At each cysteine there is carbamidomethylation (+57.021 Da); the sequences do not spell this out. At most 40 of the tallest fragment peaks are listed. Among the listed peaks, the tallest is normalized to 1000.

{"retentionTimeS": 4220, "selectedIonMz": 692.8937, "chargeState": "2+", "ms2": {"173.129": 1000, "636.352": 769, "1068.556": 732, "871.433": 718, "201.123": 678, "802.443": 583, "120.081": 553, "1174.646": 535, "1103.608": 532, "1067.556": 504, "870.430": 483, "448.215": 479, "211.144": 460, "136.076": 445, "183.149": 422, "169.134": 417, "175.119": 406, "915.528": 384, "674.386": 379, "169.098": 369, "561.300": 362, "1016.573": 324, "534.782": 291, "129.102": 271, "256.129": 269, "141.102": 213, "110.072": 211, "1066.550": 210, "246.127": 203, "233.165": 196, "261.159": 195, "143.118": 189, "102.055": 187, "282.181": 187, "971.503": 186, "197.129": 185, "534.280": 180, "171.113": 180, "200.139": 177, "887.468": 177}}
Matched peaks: 175.12 is y1 +R; 448.22 is y4 +GSE; 561.30 is y5 +L; 674.39 is y6 +I; 802.44 is y7 +Q; 915.53 is y8 +L; 1016.57 is y9 +T; 1103.61 is y10 +S; 1174.65 is y11 +A; 636.35 is y12 2+ +P; 211.14 is b2 +LP; 282.18 is b3 +A; 183.15 is a2; 256.13 is internal PAS; 102.06 is imm(E)
Sequences that fit:
#1 LPASTLQILGSER [99%]
Theoretical neutral mass: 1383.7722 Da
Precursor mass error: +0.5 ppm
Explained intensity: 41%
Backbone bonds with an ion: 10 of 12
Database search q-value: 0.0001
From protein: Nucleolar protein NOP5 (GL50803_005359, A8BBN0)
Measured neutral mass: 1383.773 Da

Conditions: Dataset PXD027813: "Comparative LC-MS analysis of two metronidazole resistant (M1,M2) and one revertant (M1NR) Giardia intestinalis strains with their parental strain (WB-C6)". The sample was obtained from Giardia lamblia ATCC 50803. Sample conditions: material: trophozoite cells; medium: TYI-S-33; strain: WB-C6; genotype: parental, metronidazole sensitive. The digest was prepared with trypsin. Spectra were recorded on Q Exactive Plus using HCD fragmentation.